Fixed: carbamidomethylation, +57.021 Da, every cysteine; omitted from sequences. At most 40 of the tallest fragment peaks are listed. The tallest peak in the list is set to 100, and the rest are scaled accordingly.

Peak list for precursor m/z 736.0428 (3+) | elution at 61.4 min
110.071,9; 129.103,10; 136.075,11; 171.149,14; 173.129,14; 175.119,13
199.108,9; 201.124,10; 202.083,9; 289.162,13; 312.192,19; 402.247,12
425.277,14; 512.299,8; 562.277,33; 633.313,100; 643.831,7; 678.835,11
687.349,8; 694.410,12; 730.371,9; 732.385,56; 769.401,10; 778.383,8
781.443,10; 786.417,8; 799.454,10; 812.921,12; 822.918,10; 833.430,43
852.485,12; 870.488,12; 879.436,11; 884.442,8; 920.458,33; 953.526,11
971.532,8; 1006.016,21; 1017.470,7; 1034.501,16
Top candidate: TPLLSSLSATSNNSTVACINR [99%]
Molecular formula: C90H156N28O34S | Calculated monoisotopic mass: 2205.1059 Da | Error: +0.3 ppm | Matched intensity: 76% | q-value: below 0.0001 | Protein match: Epidermal growth factor receptor (Egfr, Q01279) | Residues: 1034-1054 | Protein's organism: Mus musculus | Precursor neutral mass: 2205.107 Da
Ions assigned: int. LS-CO at 173.129, y1 at 175.119, b2 at 199.108, int. LS at 201.124, int. SN at 202.083, y2 at 289.162, b3 at 312.192, y3 at 402.247, b4 at 425.277, b5 at 512.299, y4 at 562.277, y5 at 633.313, b7-H2O at 694.410, precursor-NH3^3 at 730.371, y6 at 732.385, b8-H2O at 781.443, b8 at 799.454, y7 at 833.430, b9-H2O at 852.485, b9 at 870.488, y8 at 920.458, b10-H2O at 953.526, b10 at 971.532, y9-NH3 at 1017.470, y9 at 1034.501

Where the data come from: Species of origin: Mus musculus. Nuclear/cytoplasmic protein kit extraction, sonication, acetone precipitation, trypsin digestion, DTT/IAA; nanoLC (EASY-nLC 1200, 25 cm C18, 90 min gradient) on Orbitrap Exploris 480 with FAIMS (-45/-65 V), DDA top-25 HCD. Sample details: material: primary myoblasts; genotype: floxed control (Tnf flox); time: 2 days differentiation; extract: cytoplasmic protein fraction. Proteolysis was carried out with trypsin. Acquisition details: instrument Orbitrap Exploris 480, fragmentation HCD.